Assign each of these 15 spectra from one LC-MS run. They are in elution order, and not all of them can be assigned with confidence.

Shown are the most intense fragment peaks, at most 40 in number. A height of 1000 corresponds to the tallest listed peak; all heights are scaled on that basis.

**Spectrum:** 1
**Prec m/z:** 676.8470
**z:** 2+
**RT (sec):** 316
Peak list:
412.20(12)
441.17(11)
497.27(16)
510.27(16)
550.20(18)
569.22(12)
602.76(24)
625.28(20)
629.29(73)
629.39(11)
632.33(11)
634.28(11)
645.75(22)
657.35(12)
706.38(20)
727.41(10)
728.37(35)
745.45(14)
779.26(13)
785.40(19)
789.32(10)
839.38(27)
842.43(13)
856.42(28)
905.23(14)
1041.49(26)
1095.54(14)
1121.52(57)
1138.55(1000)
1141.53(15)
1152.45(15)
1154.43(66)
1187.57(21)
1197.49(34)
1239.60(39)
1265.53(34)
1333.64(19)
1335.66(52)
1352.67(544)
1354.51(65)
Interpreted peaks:
629.29 y7
728.37 y8
856.42 y9
1041.49 y11
1138.55 y12
1239.60 y13
497.27 b5
839.38 y9-NH3
1121.52 y12-NH3
706.38 b7-H2O
510.27 PGQQV internal
Proposed sequence: LTPGQQVPSN(-nh3)GGSK (very weak, 30%)

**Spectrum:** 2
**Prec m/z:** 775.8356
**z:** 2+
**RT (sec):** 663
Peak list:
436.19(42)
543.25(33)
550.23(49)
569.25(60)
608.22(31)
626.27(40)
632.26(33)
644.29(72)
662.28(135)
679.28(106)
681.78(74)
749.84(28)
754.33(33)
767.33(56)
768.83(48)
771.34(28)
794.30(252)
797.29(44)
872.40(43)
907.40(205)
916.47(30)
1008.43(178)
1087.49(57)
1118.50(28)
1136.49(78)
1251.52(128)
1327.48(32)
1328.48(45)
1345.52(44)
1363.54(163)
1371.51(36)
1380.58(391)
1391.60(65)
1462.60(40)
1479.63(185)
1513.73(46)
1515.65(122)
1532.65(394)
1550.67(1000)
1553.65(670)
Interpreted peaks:
436.19 y3
550.23 y4
679.28 y5
794.30 y6
907.40 y7
1008.43 y8
1136.49 y9
1251.52 y10
626.27 y10++
1380.58 y11
1479.63 y12
543.25 b5
644.29 b6
872.40 b8
1118.50 y9-H2O
1363.54 y11-NH3
681.78 y11-H2O++
1462.60 y12-NH3
767.33 precursor-NH3++
1550.67 precursor
Proposed sequence: AVQ(deam)DQTLDENEC(cam)K (very strong, 98%)
Share of listed intensity explained: 61%
Cleavages seen: 10 of 12

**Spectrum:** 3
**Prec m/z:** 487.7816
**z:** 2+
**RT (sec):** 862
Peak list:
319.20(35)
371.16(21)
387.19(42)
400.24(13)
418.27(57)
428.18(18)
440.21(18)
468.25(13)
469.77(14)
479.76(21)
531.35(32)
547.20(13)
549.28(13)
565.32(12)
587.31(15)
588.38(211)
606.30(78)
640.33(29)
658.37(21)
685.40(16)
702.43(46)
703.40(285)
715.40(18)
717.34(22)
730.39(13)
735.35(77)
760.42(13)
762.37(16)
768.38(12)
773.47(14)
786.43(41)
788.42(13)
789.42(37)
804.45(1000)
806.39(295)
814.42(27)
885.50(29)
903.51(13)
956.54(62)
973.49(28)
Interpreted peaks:
319.20 y3
418.27 y4
531.35 y5
588.38 y6
703.40 y7
804.45 y8
903.51 y9
387.19 b4
685.40 y7-H2O
786.43 y8-H2O
885.50 y9-H2O
Proposed sequence: AVTDGIVTAK (very strong, 99%)
Share of listed intensity explained: 64%
Cleavages seen: 7 of 9

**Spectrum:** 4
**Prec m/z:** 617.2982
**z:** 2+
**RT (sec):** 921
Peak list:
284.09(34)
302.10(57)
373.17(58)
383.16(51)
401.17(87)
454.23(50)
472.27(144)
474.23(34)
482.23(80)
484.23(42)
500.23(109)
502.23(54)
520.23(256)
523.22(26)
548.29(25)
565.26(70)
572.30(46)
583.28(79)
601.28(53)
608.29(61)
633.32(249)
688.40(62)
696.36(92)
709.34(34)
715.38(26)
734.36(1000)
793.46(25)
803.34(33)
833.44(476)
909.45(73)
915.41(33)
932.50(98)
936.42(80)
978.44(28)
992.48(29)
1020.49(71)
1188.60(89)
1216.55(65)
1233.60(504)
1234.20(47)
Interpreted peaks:
520.23 y4
633.32 y5
734.36 y6
833.44 y7
932.50 y8
302.10 b3
401.17 b4
500.23 b5
601.28 b6
284.09 b3-H2O
383.16 b4-H2O
482.23 b5-H2O
583.28 b6-H2O
696.36 b7-H2O
373.17 a4
608.29 precursor-H2O++
Proposed sequence: EGDVVTIGQC(cam)R (very strong, 99%)
Share of listed intensity explained: 63%
Cleavages seen: 5 of 10

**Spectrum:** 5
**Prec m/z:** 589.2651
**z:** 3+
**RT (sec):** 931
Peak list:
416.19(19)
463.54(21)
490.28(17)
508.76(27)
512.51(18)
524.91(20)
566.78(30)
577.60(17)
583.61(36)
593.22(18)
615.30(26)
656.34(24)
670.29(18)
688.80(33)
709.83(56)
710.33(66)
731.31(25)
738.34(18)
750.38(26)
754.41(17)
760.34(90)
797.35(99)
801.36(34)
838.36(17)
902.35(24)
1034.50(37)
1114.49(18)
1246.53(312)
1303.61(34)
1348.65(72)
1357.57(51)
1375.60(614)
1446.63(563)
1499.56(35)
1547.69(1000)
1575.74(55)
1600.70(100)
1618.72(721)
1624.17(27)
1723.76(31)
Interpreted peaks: no ion series assigned
Proposed sequence: no confident match

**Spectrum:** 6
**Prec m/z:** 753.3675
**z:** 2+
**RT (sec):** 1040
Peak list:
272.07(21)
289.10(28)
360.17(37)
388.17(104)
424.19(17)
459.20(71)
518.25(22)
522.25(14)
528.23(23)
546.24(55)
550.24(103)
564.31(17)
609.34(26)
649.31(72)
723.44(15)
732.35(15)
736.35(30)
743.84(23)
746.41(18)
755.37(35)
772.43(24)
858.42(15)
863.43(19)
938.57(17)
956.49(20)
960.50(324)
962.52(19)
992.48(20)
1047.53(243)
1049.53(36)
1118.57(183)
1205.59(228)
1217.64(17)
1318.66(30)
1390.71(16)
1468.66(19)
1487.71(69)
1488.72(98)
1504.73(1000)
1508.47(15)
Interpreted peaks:
550.24 y5
649.31 y6
960.50 y9
1047.53 y10
1118.57 y11
1217.64 y12
289.10 b2
388.17 b3
459.20 b4
546.24 b5
956.49 b9
272.07 b2-NH3
528.23 b5-H2O
360.17 a3
Proposed sequence: C(pam)NVASPTLVGC(cam)SAR (moderate, 75%)

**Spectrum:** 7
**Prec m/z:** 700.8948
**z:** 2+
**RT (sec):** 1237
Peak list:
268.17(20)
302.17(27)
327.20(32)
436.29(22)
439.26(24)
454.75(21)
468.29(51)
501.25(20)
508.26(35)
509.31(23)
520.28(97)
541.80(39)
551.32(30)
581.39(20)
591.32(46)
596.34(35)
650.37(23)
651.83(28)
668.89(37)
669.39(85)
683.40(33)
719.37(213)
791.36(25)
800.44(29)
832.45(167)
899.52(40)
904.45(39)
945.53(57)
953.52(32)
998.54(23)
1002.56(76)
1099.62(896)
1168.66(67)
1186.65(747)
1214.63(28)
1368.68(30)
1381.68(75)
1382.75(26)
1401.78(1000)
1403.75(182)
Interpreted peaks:
520.28 y5
591.32 y6
719.37 y7
832.45 y8
945.53 y9
1002.56 y10
1099.62 y11
1186.65 y12
650.37 y13++
302.17 b3
541.80 y11-NH3++
551.32 b6-H2O
268.17 PGL internal
509.31 PGLIQ internal
Proposed sequence: TISPGLIQAGTTNK (very strong, 99%)
Share of listed intensity explained: 55%
Cleavages seen: 9 of 13

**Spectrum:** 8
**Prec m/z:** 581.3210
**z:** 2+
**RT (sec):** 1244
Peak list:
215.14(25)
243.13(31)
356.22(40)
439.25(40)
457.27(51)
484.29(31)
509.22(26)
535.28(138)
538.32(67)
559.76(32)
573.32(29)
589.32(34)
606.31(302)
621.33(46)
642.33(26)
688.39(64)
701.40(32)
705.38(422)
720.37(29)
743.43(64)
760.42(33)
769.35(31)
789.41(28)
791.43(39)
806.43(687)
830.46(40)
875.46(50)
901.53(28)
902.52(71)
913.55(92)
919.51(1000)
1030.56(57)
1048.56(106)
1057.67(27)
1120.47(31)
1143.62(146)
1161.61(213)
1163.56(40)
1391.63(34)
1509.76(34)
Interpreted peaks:
535.28 y5
606.31 y6
705.38 y7
806.43 y8
919.51 y9
1048.56 y10
243.13 b2
356.22 b3
789.41 y8-NH3
1030.56 y10-H2O
439.25 b4-H2O
538.32 b5-H2O
Proposed sequence: LELTVATTQ(deam)GK (strong, 90%)
Share of listed intensity explained: 68%
Cleavages seen: 6 of 10

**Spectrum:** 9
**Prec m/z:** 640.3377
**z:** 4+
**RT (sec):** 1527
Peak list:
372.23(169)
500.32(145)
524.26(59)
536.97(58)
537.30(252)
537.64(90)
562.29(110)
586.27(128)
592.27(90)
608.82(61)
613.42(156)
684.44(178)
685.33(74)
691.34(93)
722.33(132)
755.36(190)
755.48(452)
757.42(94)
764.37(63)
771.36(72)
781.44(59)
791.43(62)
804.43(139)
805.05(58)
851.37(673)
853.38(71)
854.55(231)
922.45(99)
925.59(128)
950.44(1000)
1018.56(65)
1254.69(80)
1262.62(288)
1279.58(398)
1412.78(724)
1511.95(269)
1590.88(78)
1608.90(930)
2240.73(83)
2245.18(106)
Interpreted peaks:
372.23 y3
500.32 y4
684.44 y6
755.48 y7
854.55 y8
925.59 y9
1254.69 y12
1412.78 y14
1608.90 y16
536.97 y16+++
791.43 y23+++
722.33 b7
851.37 b8
950.44 b9
1590.88 y16-H2O
922.45 a9
Proposed sequence: DAQAQHAEVPVSADDVAVAAIKPQK (very strong, 99%)
Share of listed intensity explained: 63%
Cleavages seen: 12 of 24

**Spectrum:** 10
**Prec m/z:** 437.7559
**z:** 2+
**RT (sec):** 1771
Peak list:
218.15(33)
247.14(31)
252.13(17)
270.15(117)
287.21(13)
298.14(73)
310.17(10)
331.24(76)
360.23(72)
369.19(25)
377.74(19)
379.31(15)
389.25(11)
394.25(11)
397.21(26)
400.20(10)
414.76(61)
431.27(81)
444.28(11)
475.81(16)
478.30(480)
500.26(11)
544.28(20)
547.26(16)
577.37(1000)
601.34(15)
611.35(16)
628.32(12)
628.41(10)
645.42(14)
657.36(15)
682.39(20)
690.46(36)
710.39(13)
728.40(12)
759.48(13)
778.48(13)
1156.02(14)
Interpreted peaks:
218.15 y2
331.24 y3
478.30 y4
577.37 y5
690.46 y6
389.25 y7++
298.14 b3
397.21 b4
544.28 b5
657.36 b6
728.40 b7
759.48 y7-H2O
710.39 b7-H2O
270.15 a3
247.14 VF internal
431.27 VFLA internal
Proposed sequence: D(-h2o)SLVFLAK (moderate, 65%); or DS(-h2o)LVFLAK (very weak, 25%)

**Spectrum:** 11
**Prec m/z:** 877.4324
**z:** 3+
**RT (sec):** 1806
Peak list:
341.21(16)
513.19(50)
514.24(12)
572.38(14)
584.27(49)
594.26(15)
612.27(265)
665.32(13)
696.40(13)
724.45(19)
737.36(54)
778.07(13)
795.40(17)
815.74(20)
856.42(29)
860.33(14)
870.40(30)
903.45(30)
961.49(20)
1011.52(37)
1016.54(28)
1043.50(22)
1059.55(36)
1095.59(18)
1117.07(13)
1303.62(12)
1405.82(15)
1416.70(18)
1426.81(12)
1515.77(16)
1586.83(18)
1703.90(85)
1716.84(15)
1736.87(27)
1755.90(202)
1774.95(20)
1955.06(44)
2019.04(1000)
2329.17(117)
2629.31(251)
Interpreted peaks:
572.38 y6
1095.59 y11
1703.90 y17
1774.95 y18
961.49 y19++
2019.04 y20
1059.55 y21++
2329.17 y23
513.19 b5
612.27 b6
795.40 y16-NH3++
594.26 b6-H2O
584.27 a6
Proposed sequence: ADDPNVPM(ox)APTPAIEGVDHN(deam)GLVVGK (moderate, 80%)

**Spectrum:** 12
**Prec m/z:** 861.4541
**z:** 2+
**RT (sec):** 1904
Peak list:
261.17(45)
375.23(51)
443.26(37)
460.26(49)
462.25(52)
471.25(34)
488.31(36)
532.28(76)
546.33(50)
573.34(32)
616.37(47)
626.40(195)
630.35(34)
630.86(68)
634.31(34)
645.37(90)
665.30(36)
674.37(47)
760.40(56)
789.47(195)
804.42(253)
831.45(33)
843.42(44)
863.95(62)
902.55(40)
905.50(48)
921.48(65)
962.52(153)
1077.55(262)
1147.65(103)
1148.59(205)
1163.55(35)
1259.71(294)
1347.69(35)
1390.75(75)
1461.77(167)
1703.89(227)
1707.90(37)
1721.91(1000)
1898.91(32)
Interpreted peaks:
375.23 y3
488.31 y4
616.37 y5
905.50 y8
962.52 y9
1077.55 y10
1148.59 y11
1461.77 y14
645.37 b6
760.40 b7
1347.69 b13
1721.91 precursor
Proposed sequence: IFAQ(deam)LADGTSTQIDIK (moderate, 75%)

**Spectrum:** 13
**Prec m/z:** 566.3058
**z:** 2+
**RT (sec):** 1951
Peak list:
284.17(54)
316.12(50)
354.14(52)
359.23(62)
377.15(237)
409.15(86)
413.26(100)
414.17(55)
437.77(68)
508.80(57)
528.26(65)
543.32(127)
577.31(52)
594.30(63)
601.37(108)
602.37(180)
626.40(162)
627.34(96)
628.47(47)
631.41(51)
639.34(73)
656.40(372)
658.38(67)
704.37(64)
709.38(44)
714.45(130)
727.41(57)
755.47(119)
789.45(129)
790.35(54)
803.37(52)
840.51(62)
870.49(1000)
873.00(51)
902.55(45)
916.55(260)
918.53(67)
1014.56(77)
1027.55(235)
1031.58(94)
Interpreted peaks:
543.32 y5
656.40 y6
755.47 y7
870.49 y8
377.15 b3
Proposed sequence: NFDVIDLAPK (moderate, 80%)

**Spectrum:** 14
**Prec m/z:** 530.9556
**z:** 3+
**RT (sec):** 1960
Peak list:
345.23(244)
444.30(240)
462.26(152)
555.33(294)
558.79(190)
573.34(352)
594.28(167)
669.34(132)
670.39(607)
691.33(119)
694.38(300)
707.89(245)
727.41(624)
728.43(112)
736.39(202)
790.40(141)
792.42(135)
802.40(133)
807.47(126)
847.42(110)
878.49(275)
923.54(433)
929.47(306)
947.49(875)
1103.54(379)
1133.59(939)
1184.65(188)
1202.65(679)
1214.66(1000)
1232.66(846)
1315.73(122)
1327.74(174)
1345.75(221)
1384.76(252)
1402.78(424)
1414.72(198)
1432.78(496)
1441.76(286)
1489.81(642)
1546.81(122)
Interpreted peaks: no ion series assigned
Proposed sequence: no confident match

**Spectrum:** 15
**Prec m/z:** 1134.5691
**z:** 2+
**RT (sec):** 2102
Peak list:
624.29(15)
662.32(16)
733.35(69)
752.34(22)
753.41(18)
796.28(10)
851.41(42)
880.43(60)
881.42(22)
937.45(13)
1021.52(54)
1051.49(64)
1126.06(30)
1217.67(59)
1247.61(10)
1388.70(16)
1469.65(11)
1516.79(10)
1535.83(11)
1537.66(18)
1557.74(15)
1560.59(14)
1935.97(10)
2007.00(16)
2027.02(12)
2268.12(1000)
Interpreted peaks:
624.29 y6
752.34 y7
851.41 y8
1021.52 y10
1388.70 y14
1935.97 y19
662.32 b6
733.35 b7
880.43 b8
937.45 b9
1051.49 b10
1247.61 b12
1516.79 b15
2007.00 b20
1126.06 precursor-NH3++
2268.12 precursor
Proposed sequence: NFAVTEAFGNPVGIVQSTSSDK (very strong, 99%)
Share of listed intensity explained: 88%
Cleavages seen: 11 of 21

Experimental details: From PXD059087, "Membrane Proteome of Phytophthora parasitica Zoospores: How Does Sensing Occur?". Species of origin: Phytophthora nicotianae. Protein cleavage by trypsin. The data come from timsTOF Pro.